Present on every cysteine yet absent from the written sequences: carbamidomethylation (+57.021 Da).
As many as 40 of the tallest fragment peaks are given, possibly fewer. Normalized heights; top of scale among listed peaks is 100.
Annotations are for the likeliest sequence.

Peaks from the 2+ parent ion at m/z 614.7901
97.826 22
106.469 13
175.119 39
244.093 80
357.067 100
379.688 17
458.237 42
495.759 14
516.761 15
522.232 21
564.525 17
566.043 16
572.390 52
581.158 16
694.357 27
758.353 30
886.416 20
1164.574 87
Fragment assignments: 175.119 y1+ +R; 522.232 y4+ +EM[+15.9949]A; 758.353 y6+ +HV; 379.688 y6++; 886.416 y7+ +Q; 244.093 b2+ +DQ; 458.237 y4-CH4SO+; 694.357 y6-CH4SO+
Likeliest peptide: DQVQHVEM[+15.9949]AR
Reliability: confident
Not ruled out: none close
PTMs: oxidation on M8
Formula: C49H81N17O18S
Precursor error: -0.8 ppm
Backbone bonds with an ion: 5 of 9
Source protein: Tryptophan--tRNA ligase (trpS, Q9HVX6)
Protein positions: 157-166
Species: Pseudomonas aeruginosa

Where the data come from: In terms of species, the sample is from Pseudomonas aeruginosa BWHPSA046. Recorded for this sample: strain: PAO1; material: total cell lysate; extract: streptavidin enrichment of desthiobiotin-clicked proteins. The proteins had been digested by trypsin. Spectra from Q Exactive Plus. These are deconvoluted peaks, so an ion of higher charge, the precursor included, can appear at its 1+ m/z.